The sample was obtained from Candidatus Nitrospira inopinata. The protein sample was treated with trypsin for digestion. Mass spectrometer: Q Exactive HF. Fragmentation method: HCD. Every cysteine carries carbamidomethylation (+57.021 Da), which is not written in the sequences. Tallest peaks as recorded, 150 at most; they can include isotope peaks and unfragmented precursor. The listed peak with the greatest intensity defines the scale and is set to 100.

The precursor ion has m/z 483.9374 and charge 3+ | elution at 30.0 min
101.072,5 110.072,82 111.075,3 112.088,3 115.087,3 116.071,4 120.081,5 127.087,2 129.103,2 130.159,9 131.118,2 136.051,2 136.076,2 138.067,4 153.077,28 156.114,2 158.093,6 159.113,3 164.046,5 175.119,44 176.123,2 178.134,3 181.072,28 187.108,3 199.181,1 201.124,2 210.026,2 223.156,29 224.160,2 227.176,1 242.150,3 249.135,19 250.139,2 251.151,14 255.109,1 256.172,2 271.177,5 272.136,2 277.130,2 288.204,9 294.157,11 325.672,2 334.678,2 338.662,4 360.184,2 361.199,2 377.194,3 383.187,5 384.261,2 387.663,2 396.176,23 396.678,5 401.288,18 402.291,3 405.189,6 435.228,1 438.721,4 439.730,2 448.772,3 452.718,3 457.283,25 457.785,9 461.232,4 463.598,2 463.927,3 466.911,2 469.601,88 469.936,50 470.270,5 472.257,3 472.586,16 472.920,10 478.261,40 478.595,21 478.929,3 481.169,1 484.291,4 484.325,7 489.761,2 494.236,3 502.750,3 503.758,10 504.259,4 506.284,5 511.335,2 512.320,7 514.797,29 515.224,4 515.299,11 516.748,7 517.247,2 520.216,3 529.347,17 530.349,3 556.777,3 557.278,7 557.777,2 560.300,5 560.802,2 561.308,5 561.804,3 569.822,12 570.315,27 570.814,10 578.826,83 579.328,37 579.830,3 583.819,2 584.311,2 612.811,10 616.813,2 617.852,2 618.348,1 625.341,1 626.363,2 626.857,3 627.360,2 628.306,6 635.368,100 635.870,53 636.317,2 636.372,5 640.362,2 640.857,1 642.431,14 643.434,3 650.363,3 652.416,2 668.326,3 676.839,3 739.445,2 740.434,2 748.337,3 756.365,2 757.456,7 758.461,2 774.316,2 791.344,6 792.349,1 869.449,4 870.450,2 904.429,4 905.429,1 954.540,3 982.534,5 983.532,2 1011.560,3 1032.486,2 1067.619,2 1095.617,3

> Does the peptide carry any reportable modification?
Yes, the peptide carries carbamylation on the N-terminus.

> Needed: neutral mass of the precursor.
1448.790 Da, where the mass equals 3 times (m/z − 1.00728).

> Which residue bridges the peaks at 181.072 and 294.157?
That is a gap of 113.085, so it matches leucine or isoleucine (L/I) (residue mass 113.084).

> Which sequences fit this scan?
1) [Carbamyl]-HIQDRDLQLLR | high, 85%

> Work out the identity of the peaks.
  101.072 Imm-Q
  110.072 Imm-H
  111.075 Imm-H isotope
  112.088 Imm-R-NH3
  153.077 a1+
  158.093 y1-NH3+
  175.119 y1+
  176.123 y1+ isotope
  181.072 b1+
  199.181 int LL-CO
  227.176 int LL
  242.150 int IQ
  271.177 y2-NH3+
  272.136 int DR
  288.204 y2+
  294.157 b2+
  338.662 b5-NH3++
  384.261 y3-NH3+
  396.176 b6-NH3++
  396.678 b6-NH3++ isotope
  401.288 y3+
  402.291 y3+ isotope
  405.189 b3-NH3+
  448.772 y7-NH3++
  452.718 b7-NH3++
  457.283 y7++
  457.785 y7++ isotope
  461.232 b7++
  478.261 precursor-NH3+++
  478.595 precursor-NH3+++ isotope
  478.929 precursor-NH3+++ 2nd isotope
  506.284 y8-NH3++
  511.335 y4-H2O+
  512.320 y4-NH3+
  514.797 y8++
  515.224 int QDRD
  515.299 y8++ isotope
  516.748 b8-NH3++
  517.247 b8-NH3++ isotope
  520.216 b4-NH3+
  529.347 y4+
  530.349 y4+ isotope
  569.822 y9-H2O++
  570.315 y9-NH3++
  570.814 y9-NH3++ isotope
  578.826 y9++
  579.328 y9++ isotope
  579.830 y9++ 2nd isotope
  626.363 y10-H2O++
  626.857 y10-NH3++
  627.360 y10-NH3++ isotope
  635.368 y10++
  635.870 y10++ isotope
  636.372 y10++ 2nd isotope
  642.431 y5+
  643.434 y5+ isotope
  739.445 y6-H2O+
  740.434 y6-NH3+
  757.456 y6+
  758.461 y6+ isotope
  791.344 b6-NH3+
  792.349 b6-NH3+ isotope
  904.429 b7-NH3+
  905.429 b7-NH3+ isotope
  1011.560 y8-NH3+
  1032.486 b8-NH3+